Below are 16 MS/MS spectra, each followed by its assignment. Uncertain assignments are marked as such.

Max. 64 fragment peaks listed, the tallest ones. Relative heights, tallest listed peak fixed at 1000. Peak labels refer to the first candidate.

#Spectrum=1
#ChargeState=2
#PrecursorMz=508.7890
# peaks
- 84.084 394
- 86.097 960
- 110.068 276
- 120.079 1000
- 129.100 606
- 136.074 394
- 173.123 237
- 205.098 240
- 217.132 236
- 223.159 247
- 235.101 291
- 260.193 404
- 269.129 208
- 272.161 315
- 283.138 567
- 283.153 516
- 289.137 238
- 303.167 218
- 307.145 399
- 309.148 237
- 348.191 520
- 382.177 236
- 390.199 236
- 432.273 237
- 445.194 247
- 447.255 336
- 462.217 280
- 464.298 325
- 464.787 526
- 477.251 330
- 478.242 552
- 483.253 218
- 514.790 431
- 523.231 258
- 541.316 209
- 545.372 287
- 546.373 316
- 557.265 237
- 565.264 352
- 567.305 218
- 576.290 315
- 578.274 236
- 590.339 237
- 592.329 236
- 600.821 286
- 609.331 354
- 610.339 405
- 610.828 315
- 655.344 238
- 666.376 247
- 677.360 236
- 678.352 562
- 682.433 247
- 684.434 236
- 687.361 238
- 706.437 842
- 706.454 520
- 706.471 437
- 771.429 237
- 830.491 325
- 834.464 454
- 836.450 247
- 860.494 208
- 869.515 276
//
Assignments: none
Putative peptide: none found

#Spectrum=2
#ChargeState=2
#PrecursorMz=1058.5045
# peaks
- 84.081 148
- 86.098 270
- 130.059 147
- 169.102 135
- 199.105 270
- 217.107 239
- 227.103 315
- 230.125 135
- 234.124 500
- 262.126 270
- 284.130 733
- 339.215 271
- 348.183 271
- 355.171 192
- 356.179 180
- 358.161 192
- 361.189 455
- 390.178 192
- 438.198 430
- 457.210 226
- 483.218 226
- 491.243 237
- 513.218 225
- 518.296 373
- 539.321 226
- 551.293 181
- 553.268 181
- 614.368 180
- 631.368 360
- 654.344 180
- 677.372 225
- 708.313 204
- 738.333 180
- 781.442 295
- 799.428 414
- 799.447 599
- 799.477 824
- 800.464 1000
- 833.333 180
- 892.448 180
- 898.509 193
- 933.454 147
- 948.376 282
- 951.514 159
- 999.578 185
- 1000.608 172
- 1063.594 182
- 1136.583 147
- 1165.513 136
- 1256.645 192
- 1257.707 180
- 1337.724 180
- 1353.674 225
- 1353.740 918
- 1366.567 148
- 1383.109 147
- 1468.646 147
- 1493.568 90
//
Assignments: none
Putative peptide: none found

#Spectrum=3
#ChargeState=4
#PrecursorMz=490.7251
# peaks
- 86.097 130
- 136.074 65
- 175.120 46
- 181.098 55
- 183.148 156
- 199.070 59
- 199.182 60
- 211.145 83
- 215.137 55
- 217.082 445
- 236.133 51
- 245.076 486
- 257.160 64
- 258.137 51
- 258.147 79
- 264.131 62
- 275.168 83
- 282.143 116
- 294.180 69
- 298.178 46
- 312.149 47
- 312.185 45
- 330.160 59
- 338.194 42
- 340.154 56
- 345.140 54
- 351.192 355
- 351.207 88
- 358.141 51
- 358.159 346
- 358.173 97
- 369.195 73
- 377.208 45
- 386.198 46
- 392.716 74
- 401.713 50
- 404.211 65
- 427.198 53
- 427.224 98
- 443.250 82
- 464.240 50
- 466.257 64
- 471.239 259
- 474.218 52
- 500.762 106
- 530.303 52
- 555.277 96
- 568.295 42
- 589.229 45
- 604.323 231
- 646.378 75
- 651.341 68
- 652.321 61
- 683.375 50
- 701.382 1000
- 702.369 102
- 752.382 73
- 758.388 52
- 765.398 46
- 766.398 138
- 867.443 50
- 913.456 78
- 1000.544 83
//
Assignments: none
Putative peptide: no confident match

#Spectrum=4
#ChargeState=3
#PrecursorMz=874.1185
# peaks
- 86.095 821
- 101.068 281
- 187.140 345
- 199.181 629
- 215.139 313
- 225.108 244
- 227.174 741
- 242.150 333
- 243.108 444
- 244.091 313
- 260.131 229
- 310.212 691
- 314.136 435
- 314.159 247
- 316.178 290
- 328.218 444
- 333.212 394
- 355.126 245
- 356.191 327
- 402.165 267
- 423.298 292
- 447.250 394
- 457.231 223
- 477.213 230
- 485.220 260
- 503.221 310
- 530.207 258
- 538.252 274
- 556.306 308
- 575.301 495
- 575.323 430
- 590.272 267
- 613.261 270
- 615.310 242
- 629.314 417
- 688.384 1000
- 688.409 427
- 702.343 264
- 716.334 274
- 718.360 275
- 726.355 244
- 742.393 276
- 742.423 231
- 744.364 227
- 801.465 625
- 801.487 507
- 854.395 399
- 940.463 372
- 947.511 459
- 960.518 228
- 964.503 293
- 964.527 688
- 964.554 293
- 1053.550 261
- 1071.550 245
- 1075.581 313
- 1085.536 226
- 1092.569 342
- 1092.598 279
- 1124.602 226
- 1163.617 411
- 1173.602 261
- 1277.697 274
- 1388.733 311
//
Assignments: none
Putative peptide: no confident match

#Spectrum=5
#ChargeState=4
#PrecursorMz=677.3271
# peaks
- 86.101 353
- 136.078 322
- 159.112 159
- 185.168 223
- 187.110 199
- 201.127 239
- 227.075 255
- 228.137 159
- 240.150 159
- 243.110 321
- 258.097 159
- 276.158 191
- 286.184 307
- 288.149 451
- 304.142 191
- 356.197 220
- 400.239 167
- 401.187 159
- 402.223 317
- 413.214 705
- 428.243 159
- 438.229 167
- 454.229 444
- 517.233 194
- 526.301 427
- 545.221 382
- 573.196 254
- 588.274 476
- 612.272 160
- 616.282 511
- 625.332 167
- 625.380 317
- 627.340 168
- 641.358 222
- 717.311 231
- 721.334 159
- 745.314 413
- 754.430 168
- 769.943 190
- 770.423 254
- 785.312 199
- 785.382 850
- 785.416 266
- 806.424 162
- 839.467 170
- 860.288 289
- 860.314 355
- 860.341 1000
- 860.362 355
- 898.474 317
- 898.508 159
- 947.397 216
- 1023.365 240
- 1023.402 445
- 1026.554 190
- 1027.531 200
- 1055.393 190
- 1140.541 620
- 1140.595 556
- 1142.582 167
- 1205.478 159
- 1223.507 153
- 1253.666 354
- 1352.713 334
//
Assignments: none
Putative peptide: no confident match

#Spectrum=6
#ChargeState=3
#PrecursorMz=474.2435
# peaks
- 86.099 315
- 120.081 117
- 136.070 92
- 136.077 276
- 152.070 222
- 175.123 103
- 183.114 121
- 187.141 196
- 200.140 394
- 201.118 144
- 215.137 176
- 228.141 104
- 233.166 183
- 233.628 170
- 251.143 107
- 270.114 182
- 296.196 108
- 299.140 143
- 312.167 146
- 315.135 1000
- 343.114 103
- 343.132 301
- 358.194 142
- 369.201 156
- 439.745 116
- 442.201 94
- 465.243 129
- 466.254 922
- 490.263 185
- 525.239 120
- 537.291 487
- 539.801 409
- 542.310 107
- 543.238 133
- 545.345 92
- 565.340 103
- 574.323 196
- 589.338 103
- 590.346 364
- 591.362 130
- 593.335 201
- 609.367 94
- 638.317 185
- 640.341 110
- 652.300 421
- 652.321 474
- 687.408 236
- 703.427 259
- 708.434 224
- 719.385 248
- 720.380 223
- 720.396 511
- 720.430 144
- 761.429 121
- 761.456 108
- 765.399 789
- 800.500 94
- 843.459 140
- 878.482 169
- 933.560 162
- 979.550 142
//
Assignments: none
Putative peptide: unidentified

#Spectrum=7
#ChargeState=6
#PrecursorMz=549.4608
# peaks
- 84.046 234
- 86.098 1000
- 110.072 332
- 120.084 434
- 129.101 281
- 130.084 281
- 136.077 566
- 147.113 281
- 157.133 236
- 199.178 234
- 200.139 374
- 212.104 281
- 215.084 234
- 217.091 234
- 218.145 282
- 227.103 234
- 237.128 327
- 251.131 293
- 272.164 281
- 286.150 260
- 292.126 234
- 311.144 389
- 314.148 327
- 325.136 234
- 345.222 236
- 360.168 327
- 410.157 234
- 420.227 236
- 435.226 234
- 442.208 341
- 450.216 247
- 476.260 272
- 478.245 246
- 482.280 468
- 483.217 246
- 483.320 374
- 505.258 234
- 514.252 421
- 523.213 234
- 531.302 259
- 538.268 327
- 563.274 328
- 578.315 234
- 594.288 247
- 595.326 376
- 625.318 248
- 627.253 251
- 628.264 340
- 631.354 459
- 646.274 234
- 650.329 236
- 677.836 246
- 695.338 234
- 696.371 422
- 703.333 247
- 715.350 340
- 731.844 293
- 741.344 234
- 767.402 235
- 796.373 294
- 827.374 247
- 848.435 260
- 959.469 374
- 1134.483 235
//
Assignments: none
Putative peptide: no confident match

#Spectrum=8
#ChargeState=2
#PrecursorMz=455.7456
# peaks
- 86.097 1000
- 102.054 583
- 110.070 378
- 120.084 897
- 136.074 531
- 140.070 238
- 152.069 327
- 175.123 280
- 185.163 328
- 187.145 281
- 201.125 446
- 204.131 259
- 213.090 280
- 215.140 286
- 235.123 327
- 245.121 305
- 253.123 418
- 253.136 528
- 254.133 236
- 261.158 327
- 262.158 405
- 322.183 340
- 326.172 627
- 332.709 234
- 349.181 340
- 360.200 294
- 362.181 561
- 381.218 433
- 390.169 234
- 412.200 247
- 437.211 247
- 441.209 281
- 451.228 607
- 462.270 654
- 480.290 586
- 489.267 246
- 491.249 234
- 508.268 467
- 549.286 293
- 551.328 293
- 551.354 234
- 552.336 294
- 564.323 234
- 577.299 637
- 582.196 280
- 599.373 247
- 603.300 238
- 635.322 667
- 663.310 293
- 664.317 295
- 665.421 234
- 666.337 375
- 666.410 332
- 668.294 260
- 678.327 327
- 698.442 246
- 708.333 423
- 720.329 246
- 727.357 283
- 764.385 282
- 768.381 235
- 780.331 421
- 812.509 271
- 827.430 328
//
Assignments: none
Putative peptide: no reliable match

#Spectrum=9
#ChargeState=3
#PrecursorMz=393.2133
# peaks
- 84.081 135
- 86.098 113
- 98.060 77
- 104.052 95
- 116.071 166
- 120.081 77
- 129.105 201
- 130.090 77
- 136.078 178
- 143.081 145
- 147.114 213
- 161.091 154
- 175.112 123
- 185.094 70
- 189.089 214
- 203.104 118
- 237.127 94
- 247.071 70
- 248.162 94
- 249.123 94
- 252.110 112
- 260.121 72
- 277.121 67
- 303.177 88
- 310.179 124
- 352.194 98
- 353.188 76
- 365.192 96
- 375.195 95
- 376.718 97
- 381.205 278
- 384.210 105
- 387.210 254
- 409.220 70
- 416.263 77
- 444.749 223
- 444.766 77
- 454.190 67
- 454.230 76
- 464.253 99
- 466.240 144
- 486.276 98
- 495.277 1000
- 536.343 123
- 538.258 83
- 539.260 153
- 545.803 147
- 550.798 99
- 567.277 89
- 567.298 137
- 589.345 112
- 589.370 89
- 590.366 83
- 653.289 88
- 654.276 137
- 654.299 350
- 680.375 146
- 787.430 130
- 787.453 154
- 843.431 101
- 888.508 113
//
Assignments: 84.081 imm(K-NH3), 86.098 imm(L/I), 116.071 y2-NH3++, 120.081 imm(F), 147.114 y1, 161.091 a2, 189.089 b2, 248.162 y2, 387.210 prec-H2O+++, 444.749 y7++, 486.276 y8-H2O++, 495.277 y8++, 545.803 y9++, 888.508 y7
Putative peptide: STTLFSRHTK (confidence 60%) or something unlisted (confidence 40%)

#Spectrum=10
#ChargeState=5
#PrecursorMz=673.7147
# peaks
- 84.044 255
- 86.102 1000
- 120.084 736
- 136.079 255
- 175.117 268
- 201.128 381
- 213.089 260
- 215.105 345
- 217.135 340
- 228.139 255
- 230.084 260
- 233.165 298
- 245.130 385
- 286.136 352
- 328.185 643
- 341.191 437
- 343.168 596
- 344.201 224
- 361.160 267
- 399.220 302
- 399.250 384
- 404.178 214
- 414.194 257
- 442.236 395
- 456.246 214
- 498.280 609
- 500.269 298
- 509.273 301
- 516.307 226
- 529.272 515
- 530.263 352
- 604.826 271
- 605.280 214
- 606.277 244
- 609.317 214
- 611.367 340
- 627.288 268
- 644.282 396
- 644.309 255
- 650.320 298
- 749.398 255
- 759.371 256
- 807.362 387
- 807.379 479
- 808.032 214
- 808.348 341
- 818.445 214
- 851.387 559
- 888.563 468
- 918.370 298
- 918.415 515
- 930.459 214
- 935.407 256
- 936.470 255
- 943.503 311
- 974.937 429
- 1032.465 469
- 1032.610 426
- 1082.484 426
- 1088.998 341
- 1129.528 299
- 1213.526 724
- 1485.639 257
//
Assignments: none
Putative peptide: not identified

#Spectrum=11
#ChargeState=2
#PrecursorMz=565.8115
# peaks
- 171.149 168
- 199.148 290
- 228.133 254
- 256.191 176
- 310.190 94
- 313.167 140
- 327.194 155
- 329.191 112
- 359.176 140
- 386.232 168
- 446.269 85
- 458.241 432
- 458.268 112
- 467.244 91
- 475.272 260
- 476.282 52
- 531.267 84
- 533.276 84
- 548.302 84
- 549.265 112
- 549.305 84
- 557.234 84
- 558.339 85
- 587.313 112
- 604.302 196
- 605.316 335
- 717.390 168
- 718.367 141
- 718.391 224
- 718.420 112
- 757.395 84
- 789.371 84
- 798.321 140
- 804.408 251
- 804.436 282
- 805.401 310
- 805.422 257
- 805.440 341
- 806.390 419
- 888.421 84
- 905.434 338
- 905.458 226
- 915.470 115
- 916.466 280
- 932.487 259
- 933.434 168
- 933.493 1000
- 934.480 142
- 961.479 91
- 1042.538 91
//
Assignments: 171.149 a2, 329.191 y3-H2O, 458.241 y4-NH3, 475.272 y4, 604.302 y5, 717.390 y6, 804.408 y7, 915.470 y8-NH3, 932.487 y8
Putative peptide: VVQSLEQTAR (confidence 95%)
Residues whose order the peaks leave open: Q7-R10

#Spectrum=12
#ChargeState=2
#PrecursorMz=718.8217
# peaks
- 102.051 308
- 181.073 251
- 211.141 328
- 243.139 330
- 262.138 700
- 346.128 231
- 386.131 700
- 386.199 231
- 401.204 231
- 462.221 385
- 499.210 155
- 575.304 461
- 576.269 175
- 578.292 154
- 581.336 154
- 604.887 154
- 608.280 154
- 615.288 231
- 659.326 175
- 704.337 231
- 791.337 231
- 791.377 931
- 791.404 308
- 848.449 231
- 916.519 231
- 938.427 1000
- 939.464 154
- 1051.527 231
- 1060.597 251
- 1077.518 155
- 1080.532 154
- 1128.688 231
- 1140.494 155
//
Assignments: none
Putative peptide: no reliable match

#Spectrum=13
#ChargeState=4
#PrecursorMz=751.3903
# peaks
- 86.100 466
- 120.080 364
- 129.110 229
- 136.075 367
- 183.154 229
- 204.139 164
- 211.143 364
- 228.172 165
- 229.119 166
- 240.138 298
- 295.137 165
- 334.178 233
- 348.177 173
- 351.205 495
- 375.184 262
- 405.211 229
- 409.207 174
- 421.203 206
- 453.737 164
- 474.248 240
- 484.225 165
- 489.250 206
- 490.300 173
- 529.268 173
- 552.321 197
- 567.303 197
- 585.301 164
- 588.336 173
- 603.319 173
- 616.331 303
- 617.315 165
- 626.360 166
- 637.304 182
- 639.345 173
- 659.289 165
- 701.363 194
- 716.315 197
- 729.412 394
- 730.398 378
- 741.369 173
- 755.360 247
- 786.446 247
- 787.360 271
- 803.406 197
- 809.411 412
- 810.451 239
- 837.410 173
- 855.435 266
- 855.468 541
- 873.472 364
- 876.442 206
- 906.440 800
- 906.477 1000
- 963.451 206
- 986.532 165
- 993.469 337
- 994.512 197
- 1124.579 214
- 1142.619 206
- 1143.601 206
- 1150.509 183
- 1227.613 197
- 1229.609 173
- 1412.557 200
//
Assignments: none
Putative peptide: unassigned

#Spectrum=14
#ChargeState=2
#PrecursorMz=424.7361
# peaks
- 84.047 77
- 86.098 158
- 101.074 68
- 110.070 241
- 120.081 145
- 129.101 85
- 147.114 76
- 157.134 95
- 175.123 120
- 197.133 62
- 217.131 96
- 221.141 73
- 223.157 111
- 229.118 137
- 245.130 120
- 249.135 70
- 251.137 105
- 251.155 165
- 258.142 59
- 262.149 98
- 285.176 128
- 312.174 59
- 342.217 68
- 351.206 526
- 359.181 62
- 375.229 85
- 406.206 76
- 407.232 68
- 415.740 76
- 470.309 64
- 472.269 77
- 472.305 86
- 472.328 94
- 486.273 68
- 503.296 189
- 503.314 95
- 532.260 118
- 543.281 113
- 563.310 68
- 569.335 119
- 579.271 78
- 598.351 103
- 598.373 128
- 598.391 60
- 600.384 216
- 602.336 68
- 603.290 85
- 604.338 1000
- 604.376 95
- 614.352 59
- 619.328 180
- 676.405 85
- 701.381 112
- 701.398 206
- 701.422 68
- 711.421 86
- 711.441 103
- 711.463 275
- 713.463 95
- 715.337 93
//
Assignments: 86.098 imm(L/I), 120.081 imm(F), 217.131 a2, 245.130 b2, 262.149 y2, 351.206 y6++, 375.229 y3, 486.273 y4-NH3, 503.296 y4, 604.338 y5, 701.398 y6
Putative peptide: FPTQLSR (confidence 85%) or something unlisted (confidence 15%)
Residues whose order the peaks leave open: S6-R7

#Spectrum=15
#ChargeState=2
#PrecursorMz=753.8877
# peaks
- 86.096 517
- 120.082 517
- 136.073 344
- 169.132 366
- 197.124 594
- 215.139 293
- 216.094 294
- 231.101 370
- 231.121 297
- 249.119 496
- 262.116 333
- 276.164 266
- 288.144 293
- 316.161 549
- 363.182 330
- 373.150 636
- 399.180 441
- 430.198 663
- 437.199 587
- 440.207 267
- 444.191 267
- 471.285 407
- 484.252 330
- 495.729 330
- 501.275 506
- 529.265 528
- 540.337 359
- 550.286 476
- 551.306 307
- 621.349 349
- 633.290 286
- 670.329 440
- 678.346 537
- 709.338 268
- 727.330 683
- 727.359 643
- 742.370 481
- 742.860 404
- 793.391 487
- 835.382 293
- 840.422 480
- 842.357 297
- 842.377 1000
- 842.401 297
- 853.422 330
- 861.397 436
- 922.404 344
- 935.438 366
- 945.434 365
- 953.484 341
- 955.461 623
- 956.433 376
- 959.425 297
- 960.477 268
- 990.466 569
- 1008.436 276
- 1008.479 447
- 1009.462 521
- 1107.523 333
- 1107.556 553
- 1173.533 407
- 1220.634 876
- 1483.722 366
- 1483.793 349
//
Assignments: none
Putative peptide: no peptide assigned

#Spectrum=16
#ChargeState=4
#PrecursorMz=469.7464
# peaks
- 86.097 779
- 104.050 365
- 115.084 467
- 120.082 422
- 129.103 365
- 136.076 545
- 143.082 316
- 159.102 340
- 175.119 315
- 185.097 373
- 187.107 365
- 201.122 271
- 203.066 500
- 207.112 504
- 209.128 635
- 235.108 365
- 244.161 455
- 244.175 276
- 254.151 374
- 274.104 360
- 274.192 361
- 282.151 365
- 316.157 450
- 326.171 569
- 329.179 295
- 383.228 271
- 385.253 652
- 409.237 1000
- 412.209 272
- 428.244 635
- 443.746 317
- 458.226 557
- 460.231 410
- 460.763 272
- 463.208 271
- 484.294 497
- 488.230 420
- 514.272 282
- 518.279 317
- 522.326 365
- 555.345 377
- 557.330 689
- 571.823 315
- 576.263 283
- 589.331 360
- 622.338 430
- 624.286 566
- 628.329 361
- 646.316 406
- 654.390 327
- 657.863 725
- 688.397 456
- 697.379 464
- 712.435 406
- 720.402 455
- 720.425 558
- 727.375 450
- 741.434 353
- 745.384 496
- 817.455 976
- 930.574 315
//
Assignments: none
Putative peptide: unknown

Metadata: Organism: Homo sapiens. Digestion of the proteins employed trypsin. MS/MS acquired on TripleTOF 5600.